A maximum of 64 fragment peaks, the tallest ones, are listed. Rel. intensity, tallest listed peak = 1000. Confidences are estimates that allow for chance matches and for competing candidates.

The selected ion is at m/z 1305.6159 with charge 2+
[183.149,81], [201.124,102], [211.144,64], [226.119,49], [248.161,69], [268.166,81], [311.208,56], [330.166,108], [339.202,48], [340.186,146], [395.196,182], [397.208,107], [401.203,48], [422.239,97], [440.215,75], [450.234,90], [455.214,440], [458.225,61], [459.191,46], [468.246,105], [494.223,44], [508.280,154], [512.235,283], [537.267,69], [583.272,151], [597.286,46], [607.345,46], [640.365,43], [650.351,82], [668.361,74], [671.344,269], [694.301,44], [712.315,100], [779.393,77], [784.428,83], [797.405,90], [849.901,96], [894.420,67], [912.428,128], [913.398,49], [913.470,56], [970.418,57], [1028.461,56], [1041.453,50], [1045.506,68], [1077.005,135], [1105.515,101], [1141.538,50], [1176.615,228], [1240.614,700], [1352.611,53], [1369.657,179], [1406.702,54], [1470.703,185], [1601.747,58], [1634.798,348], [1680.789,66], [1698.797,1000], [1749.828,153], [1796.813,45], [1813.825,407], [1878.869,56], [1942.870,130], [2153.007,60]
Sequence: SIEAGPLEDPMTEPTEEIYLM(ox)TK, 99%
Modified residues: oxidation on M21; Molecular formula: C113H180N24O42S2; Calculated mass: 2609.2128 Da; Bond coverage: 17 of 22; Protein: Argininosuccinate synthase (argG, P77973); Position in protein: 186-208; Protein's organism: Synechocystis sp.; Stretches of unproven order: S1-I2, P6-L7, P14-E16, T22-K23
Identified fragments: internal PL-CO (183.149) | b2 (201.124) | internal PL (211.144) | internal AGP (226.119) | y2 (248.161) | internal GPL (268.166) | b3 (330.166) | internal AGPL (339.202) | internal PLE (340.186) | y3 (395.196) | internal GPLE (397.208) | b4 (401.203) | b5-H2O (440.215) | internal PLED (455.214) | b5 (458.225) | internal PMTE (459.191) | y4 (508.280) | b6-H2O (537.267) | y5-CH4SO (607.345) | a7 (640.365) | b7-H2O (650.351) | b7 (668.361) | y5 (671.344) | b8-H2O (779.393) | y6 (784.428) | b8 (797.405) | y14++ (849.901) | b9-H2O (894.420) | b9 (912.428) | y7 (913.470) | y18++ (1077.005) | y19++ (1105.515) | y10-CH4SO (1176.615) | y10 (1240.614) | b13-H2O (1352.611) | y11 (1369.657) | y12-CH4SO (1406.702) | y12 (1470.703) | y13 (1601.747) | y14-CH4SO (1634.798) | y14-H2O (1680.789) | y14 (1698.797) | y15-CH4SO (1749.828) | y15-NH3 (1796.813) | y15 (1813.825) | y16-CH4SO (1878.869) | y16 (1942.870) | y18 (2153.007)

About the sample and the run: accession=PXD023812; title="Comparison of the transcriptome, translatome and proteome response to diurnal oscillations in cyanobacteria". organism=Synechocystis sp. PCC 6803 substr. GT-I. Recorded for this sample: strain: PCC 6803 substrain GT-I; material: cells; medium: BG-11; setting: turbidostat photobioreactor, artificial day-night light regime, 7% CO2. The digestion used trypsin. Tandem mass spectra were obtained on Q Exactive HF by means of HCD fragmentation.